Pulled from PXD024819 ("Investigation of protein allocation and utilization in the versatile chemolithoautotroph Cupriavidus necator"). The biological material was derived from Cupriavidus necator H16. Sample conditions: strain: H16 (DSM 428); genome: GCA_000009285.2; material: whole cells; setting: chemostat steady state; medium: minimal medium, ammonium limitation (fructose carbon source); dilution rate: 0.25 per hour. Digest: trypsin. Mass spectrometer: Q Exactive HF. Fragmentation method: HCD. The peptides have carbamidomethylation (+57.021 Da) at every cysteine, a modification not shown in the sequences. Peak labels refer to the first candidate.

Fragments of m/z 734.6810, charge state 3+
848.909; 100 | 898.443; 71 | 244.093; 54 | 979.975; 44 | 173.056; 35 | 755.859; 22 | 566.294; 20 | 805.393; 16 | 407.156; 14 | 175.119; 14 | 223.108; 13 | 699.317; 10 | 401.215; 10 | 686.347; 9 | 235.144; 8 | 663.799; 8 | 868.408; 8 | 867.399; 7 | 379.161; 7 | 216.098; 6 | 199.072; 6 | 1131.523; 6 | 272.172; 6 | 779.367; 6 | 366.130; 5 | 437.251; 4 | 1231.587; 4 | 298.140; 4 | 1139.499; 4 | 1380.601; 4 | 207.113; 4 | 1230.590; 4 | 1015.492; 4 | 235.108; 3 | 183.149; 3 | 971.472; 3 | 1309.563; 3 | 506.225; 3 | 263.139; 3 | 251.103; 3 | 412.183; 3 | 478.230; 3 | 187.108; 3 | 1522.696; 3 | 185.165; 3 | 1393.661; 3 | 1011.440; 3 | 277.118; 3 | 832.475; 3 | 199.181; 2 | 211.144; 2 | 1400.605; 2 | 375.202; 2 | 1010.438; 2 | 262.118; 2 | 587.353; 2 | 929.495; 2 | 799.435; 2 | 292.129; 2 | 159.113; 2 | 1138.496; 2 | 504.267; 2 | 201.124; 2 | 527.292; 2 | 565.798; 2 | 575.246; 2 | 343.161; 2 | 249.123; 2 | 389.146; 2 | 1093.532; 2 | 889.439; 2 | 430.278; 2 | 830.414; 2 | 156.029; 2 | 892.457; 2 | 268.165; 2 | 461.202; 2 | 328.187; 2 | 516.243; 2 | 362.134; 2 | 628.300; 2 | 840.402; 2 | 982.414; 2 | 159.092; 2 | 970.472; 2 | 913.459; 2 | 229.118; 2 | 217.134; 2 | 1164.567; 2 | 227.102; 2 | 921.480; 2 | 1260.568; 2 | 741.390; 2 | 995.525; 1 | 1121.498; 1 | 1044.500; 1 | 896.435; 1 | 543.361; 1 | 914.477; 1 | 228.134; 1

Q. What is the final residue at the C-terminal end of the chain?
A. It is arginine (R).

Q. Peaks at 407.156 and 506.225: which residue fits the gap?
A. Subtraction gives 99.069, which matches the residue mass of valine (V) (99.068).

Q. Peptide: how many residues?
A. Residue count: 19.

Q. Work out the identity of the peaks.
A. 175.119: y1, 437.251: y3, 566.294: y4, 867.399: y6, 663.799: y10(2+), 699.317: y11(2+), 755.859: y12(2+), 848.909: y14(2+), 898.443: y15(2+), 979.975: y16(2+), 1015.492: y17(2+), 173.056: b2, 244.093: b3, 407.156: b4, 506.225: b5, 1121.498: y8-17, 1309.563: y10-17, 1380.601: y11-17, 840.402: y14-17(2+), 889.439: y15-18(2+), 389.146: b4-18, 575.246: b6-18, 216.098: a3, 379.161: a4, 478.230: a5, 159.113: int(VS-28), 187.108: int(VS), 207.113: int(AY-28), 235.108: int(AY), 235.144: int(YV-28), 263.139: int(YV), 292.129: int(GAY), 159.092: Imm-W

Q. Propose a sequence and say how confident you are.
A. {"DGAYVSVIAGMRDWDEYVR": "confident, 99%"}